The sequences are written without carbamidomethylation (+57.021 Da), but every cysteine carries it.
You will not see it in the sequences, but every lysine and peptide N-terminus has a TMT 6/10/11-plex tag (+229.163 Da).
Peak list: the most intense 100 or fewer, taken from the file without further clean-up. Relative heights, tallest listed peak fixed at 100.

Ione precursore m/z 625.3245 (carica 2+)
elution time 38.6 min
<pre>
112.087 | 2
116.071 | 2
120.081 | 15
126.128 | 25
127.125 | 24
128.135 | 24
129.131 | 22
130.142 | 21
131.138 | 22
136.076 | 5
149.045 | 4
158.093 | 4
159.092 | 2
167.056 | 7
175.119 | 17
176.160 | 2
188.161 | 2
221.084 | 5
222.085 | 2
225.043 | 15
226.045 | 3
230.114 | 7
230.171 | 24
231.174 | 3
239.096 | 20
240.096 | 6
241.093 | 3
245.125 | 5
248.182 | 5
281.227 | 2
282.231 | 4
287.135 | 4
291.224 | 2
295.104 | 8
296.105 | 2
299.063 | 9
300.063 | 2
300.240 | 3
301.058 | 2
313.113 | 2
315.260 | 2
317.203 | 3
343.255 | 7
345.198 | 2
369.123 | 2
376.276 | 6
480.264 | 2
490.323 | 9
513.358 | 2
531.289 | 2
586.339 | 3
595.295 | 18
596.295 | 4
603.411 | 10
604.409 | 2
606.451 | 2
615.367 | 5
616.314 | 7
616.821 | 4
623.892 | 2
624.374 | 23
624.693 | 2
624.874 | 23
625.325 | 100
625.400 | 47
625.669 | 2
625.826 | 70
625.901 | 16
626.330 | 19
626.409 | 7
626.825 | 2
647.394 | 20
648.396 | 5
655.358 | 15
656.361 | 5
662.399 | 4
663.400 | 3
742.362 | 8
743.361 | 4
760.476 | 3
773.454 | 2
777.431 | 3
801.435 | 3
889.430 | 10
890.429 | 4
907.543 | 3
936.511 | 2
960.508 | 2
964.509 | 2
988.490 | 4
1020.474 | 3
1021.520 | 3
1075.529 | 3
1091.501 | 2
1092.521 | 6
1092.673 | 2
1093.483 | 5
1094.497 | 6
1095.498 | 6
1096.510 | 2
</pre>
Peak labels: 175.119 (y1 +R) | 655.358 (y5) | 317.203 (b1 +S) | 480.264 (b2 +Y) | 595.295 (b3 +D) | 742.362 (b4 +F) | 889.430 (b5 +F) | 988.490 (b6 +V) | 1075.529 (b7 +S) | 158.093 (y1-NH3) | 245.125 (y2-NH3) | 960.508 (a6) | 616.314 (p-H2O(2+)) | 625.325 (p(2+)) | 112.087 (immonium R-NH3) | 120.081 (immonium F) | 136.076 (immonium Y) | 230.171 (cleaved tag) | 126.128 (reporter) | 127.125 (reporter) | 128.135 (reporter) | 129.131 (reporter) | 130.142 (reporter) | 131.138 (reporter) | 231.174 (cleaved tag 13C) | 596.295 (b3 13C) | 625.826 (p(2+) 13C) | 626.330 (p(2+) 13C2) | 656.361 (y5 13C) | 743.361 (b4 13C) | 890.429 (b5 13C)
Peptide matches:
- SYDFFVSR	99%
Modifications: only the fixed ones | Elemental formula: C56[13C]4H85N12[15N]O16 | Precursor error: +0.2 ppm | Matched intensity: 56% | Protein: Protein EFR3 homolog B (Efr3b, Q6ZQ18) | Taxon: Mus musculus | Residues whose order the peaks leave open: none

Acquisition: Source organism: Mus musculus. Conditions of this sample: material: brain; tmt mix: wobbler and wild type; fraction: 12. Digested with trypsin. Data acquired on Q Exactive.